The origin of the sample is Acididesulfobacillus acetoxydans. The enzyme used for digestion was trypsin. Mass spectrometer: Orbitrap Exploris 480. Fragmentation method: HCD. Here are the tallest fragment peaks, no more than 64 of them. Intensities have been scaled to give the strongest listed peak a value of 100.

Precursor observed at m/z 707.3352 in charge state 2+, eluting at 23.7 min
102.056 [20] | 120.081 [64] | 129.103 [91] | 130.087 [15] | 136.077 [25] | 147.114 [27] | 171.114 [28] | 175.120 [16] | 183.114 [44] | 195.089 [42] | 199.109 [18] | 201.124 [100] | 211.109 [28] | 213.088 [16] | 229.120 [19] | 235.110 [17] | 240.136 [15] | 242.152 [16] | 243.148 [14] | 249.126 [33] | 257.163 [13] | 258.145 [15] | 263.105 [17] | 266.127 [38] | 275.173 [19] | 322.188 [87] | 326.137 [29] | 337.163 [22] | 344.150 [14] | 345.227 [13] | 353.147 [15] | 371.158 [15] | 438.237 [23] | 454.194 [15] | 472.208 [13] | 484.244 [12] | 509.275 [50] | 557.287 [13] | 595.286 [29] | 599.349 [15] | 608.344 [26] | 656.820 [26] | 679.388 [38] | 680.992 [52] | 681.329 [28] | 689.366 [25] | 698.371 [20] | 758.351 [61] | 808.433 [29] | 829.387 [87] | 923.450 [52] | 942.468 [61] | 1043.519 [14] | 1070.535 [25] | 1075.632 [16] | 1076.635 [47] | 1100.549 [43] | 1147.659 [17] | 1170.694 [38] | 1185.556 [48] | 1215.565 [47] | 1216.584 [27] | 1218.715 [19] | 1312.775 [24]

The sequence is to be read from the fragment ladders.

With a charge of 2+, the precursor at m/z 707.3352 amounts to 1412.656 Da as a neutral molecule.

We read the y series from the C-terminus, starting from water plus a proton (19.018):
y1 175.120: +156.102 = R
y2 322.188: +147.068 = F
y(n) 595.286: +273.098 = a gap that could be S + W
y(n) 758.351: +163.065 = Y
y(n) 829.387: +71.036 = A
y(n) 942.468: +113.081 = L/I
y(n) 1043.519: +101.051 = T
y(n) 1100.549: +57.030 = G
y(n) 1215.565: +115.016 = D
From the last y ion up to MH+: 198.10 = a gap that could be P + T

Take a proton (1.007) as the start and read the b series from the N-terminus:
b2 199.109: +198.102 = a gap that could be P + T
b4 371.158: +172.049 = a gap that could be D + G
b5 472.208: +101.050 = T

From these steps alone: {198.102}DGTLAY{273.098}FR. Leu and Ile weigh the same, so both are written L.

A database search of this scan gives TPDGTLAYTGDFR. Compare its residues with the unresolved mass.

198.102: TP, 198.100 by calculation
273.098: TGD, 273.096 by calculation
Whole peptide: calculated 1412.657 Da, measured 1412.656.

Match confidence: 90%
Interpreted peaks:
120.081: immonium F
136.077: immonium Y
171.114: a2
175.120: y1
199.109: b2
322.188: y2
353.147: b4-18
371.158: b4
454.194: b5-18
472.208: b5
484.244: internal PDGTL
595.286: y5
656.820: y12^2
758.351: y6
829.387: y7
942.468: y8
1043.519: y9
1100.549: y10
1215.565: y11
Likely also present: EVDFDEAVAYQK, charge 2, m/z 707.33; its peaks: y1 147.114, b2 229.120, y2 275.173, b3 344.150, y3 438.237, y4 509.275, y5 608.344, y8 923.450